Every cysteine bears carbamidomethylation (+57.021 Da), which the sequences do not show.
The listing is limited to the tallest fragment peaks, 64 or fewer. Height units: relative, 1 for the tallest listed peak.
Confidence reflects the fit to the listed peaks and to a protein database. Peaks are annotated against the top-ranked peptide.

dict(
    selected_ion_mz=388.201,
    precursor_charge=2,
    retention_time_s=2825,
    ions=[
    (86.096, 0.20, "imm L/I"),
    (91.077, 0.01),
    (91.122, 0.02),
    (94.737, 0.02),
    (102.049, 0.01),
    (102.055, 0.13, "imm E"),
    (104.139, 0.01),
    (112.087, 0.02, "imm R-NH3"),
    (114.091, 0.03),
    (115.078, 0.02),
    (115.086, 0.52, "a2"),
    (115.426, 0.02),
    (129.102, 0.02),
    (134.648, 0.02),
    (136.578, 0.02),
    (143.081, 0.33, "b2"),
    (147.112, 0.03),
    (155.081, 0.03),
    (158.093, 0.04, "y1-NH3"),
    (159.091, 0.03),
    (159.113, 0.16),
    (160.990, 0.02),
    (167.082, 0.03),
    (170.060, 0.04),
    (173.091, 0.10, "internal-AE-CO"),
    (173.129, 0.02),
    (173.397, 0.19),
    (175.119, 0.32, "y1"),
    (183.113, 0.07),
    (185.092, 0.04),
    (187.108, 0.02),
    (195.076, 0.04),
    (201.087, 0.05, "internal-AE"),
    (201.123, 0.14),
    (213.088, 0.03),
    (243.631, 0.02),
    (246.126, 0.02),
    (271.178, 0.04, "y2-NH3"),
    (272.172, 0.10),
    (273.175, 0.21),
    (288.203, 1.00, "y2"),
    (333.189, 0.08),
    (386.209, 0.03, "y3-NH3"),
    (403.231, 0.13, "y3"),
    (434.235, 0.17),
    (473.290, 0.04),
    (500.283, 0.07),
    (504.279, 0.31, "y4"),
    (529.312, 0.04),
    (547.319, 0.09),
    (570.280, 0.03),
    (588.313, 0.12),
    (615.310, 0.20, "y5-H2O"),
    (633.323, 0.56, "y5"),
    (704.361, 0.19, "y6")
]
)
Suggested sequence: AAETDLR
Reliability: confident
Intensity explained: 67%
Cleavages seen: 6 of 6
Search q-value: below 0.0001
Protein: Type II secretion system protein G (epsG, A0A0D8FU61)
Protein positions: 50-56
Neutral mass: 774.387 Da
Order not fixed by the main ion series: none

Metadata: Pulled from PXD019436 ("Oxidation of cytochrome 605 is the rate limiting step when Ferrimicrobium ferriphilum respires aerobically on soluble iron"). The analysed material came from Ferrimicrobium acidiphilum DSM 19497. Conditions of this sample: run type: fraction series; strain: DSM 19497; material: cells; fraction: basic reverse phase fraction 01. Protein digestion was performed with trypsin. Precursors were fragmented using HCD; instrument: Orbitrap Fusion.